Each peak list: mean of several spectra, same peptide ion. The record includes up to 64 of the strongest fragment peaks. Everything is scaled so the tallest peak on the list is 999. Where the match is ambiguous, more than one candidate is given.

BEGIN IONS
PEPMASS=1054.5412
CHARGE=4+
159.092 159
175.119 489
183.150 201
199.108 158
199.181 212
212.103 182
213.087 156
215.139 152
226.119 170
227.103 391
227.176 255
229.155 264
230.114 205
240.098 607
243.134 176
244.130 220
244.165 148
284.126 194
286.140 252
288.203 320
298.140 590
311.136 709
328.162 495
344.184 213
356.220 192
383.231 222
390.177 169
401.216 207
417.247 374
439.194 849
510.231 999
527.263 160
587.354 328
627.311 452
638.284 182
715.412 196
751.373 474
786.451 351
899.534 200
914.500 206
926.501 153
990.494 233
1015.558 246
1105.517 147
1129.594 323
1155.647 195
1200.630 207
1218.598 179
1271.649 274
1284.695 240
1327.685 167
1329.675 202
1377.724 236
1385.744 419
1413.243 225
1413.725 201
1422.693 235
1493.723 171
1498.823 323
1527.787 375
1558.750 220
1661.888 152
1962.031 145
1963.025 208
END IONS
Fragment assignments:
| m/z | ion |
|---|---|
| 175.119 | y1 |
| 417.247 | y3 |
| 587.354 | y5 |
| 715.412 | y6 |
| 786.451 | y7 |
| 914.500 | y8 |
| 1015.558 | y9 |
| 1129.594 | y10 |
| 1200.630 | y11 |
| 1329.675 | y12 |
| 1558.750 | y15 |
| 1271.649 | y24 2+ |
| 1377.724 | y26 2+ |
| 1413.243 | y27 2+ |
| 1527.787 | y29 2+ |
| 240.098 | b2 |
| 311.136 | b3 |
| 439.194 | b4 |
| 510.231 | b5 |
| 638.284 | b6 |
| 751.373 | b7 |
| 212.103 | a2 |
| 199.108 | PE-CO internal |
| 199.181 | IL-CO internal |
| 215.139 | IT internal |
| 227.103 | PE internal |
| 227.176 | IL internal |
| 230.114 | TQ internal |
| 243.134 | LE internal |
| 298.140 | PEA internal |
| 328.162 | QAQ internal |
| 356.220 | ILE internal |
| 1413.725 | y27 2+ iso1 |
Proposed peptide: Q(-17.03)QAQAQLPEAITQAVIGRPIN(+0.98)FQGLGGDEANTQAQGILER
Confidence in the match: confident, 99%
Modified residues: cyclisation to pyroglutamate on Q1 and deamidation on N21; Elemental formula: C181H292N54O62; Calculated mass: 4214.1356 Da; Share of listed intensity explained: 63%; Cleavages seen: 21 of 39; From protein: Uncharacterized chaperone protein YegD (yegD, P36928); Protein positions: 139-178; Organism: Escherichia coli; Residues whose order the peaks leave open: Q1-Q2, P8-I11, T12-Q13, V15-I16, G17-L25, G26-D28, G36-I37, L38-E39

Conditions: The sample was taken from Escherichia coli. Dissociation method: HCD.